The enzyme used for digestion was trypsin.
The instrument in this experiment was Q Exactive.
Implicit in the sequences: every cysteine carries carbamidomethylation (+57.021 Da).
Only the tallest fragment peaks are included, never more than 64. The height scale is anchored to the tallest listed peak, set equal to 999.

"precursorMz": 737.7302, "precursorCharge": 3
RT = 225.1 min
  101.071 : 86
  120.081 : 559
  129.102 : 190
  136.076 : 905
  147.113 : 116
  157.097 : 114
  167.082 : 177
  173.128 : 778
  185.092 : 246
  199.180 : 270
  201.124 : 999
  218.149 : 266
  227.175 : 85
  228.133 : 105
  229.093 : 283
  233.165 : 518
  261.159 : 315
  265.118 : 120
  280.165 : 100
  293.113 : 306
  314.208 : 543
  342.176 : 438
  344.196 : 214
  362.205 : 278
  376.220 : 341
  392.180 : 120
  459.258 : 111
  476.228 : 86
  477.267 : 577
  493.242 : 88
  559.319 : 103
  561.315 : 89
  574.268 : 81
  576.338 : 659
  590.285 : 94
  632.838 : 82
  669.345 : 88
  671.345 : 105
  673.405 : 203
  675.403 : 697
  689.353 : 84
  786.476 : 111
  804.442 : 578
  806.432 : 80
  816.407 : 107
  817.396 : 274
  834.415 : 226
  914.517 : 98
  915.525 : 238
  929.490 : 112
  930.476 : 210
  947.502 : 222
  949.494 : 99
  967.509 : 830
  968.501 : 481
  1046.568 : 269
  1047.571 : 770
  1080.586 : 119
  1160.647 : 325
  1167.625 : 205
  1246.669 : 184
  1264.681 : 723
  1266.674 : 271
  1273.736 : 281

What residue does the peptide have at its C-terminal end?
Lysine, written K.

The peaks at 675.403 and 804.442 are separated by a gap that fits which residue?
Observed difference: 129.039. Matching residue: glutamate (E). Residue mass: 129.043.

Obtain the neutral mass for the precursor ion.
Subtract 1.00728 from the m/z and multiply the result by 3: 2210.169 Da.

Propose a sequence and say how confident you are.
LFSMINNLPTIYEVVTGTAK
Probability correct: 0.99
Also possible: n/a

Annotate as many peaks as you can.
Imm-F	120.081
y_1-H2O+	129.102
Imm-Y	136.076
y_1+	147.113
y_2-NH3+	201.124
y_2+	218.149
int IN	228.133
int NN	229.093
a_2+	233.165
b_2+	261.159
int YE-CO	265.118
int YE	293.113
int INN	342.176
y_4+	376.220
int YEV	392.180
y_5-H2O+	459.258
y_5+	477.267
y_6+	576.338
y_7+	675.403
y_8+	804.442
y_9-H2O+	949.494
y_9+	967.509
y_10+	1080.586

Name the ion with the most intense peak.
m/z 201.124 is identified as y_2-NH3+, representing the last 2 residues (AK), charge 1+ after loss of ammonia.

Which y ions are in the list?
y1, y2, y4, y5, y6, y7, y8, y9 and y10.

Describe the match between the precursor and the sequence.
The error is +1.4 ppm, given a calculated m/z of 737.7292.

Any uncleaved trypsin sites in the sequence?
Zero.